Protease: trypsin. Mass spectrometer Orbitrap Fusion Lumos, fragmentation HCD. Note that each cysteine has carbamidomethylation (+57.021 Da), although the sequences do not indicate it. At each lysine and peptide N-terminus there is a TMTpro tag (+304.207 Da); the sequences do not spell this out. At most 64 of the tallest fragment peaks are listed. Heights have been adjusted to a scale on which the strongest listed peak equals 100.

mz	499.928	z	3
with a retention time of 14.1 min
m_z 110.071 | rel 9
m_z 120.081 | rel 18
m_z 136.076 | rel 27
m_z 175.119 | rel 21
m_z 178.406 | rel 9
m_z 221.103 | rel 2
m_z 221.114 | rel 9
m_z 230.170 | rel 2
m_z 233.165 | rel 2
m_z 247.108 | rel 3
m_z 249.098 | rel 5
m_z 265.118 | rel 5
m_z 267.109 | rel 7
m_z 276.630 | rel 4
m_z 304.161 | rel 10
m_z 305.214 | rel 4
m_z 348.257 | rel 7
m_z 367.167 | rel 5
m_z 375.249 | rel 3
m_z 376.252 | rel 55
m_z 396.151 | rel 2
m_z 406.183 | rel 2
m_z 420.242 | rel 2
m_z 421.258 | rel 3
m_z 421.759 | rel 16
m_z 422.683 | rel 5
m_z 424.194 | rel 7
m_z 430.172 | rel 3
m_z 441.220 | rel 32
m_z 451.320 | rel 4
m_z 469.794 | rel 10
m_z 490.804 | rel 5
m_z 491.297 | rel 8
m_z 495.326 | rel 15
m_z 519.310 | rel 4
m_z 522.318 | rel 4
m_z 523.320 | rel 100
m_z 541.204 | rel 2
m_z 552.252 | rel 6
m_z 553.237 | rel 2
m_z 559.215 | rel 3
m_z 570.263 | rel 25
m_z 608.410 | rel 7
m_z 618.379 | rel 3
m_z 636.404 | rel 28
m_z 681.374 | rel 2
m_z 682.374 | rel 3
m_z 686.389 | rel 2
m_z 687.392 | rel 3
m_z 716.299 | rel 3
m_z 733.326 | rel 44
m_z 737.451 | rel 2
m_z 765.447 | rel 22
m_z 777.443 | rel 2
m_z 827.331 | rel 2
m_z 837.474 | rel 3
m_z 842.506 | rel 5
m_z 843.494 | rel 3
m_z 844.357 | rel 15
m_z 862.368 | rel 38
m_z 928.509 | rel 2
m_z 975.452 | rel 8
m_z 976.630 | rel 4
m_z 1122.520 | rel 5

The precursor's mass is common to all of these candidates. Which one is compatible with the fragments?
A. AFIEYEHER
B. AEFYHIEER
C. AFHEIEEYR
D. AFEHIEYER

A. How many b and y ions does each candidate match? 15 for A, 4 for B, 5 for C and 6 for D.

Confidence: 0.99
Peaks accounted for:
* 175.119 = y1
* 304.161 = y2
* 441.220 = y3
* 221.114 = y3++
* 570.263 = y4
* 733.326 = y5
* 367.167 = y5++
* 862.368 = y6
* 975.452 = y7
* 1122.520 = y8
* 376.252 = b1
* 523.320 = b2
* 636.404 = b3
* 765.447 = b4
* 928.509 = b5
* 424.194 = y3-NH3
* 552.252 = y4-H2O
* 553.237 = y4-NH3
* 276.630 = y4-H2O++
* 716.299 = y5-NH3
* 844.357 = y6-H2O
* 422.683 = y6-H2O++
* 348.257 = a1
* 495.326 = a2
* 608.410 = a3
* 737.451 = a4
* 249.098 = internal EH-H2O
* 267.109 = internal EH
* 396.151 = internal EHE
* 430.172 = internal YEH
* 559.215 = internal EYEH
* 110.071 = imm(H)
* 120.081 = imm(F)
* 136.076 = imm(Y)
* 305.214 = intact tag